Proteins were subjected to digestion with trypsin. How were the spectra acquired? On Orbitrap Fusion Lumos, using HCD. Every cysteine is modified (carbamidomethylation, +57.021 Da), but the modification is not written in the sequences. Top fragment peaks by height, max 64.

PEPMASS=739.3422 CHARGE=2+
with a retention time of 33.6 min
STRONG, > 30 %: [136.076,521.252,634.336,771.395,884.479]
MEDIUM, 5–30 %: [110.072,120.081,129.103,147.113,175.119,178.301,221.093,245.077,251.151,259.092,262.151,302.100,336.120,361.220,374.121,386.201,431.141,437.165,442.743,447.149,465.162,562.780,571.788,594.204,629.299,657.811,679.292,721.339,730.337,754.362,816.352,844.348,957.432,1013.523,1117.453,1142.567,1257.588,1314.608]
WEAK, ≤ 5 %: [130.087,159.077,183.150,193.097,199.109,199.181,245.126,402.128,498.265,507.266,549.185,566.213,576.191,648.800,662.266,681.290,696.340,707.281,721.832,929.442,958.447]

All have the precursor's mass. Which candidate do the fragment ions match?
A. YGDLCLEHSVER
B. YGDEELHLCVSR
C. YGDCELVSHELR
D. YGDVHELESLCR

B
The b and y ion matches total 9 for A, 23 for B, 9 for C and 9 for D.

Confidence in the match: 0.99
Explained peaks: 771.395 -> y6+, 634.336 -> y5+, 521.252 -> y4+, 884.479 -> y7+, 136.076 -> imm Y, 657.811 -> y11++, 1013.523 -> y8+, 336.120 -> b3+, 844.348 -> b7+, 175.119 -> y1+, 386.201 -> y6++, 262.151 -> y2+, 629.299 -> y10++, 110.072 -> imm H, 730.337 -> precursor-H2O++, 816.352 -> a7+, 571.788 -> y9++, 1314.608 -> y11+, 1142.567 -> y9+, 594.204 -> b5+, 361.220 -> y3+, 562.780 -> y9-H2O++, 957.432 -> b8+, 465.162 -> b4+, 245.077 -> DE internal, 431.141 -> GDEE internal, 1257.588 -> y10+, 221.093 -> b2+, 374.121 -> DEE internal, 259.092 -> EE internal, 437.165 -> a4+, 251.151 -> LH internal, 442.743 -> y7++, 302.100 -> GDE internal, 754.362 -> y6-NH3+, 447.149 -> b4-H2O+, 507.266 -> y8++, 576.191 -> b5-H2O+, 929.442 -> a8+, 193.097 -> a2+, 245.126 -> y2-NH3+, 648.800 -> y11-H2O++, 566.213 -> a5+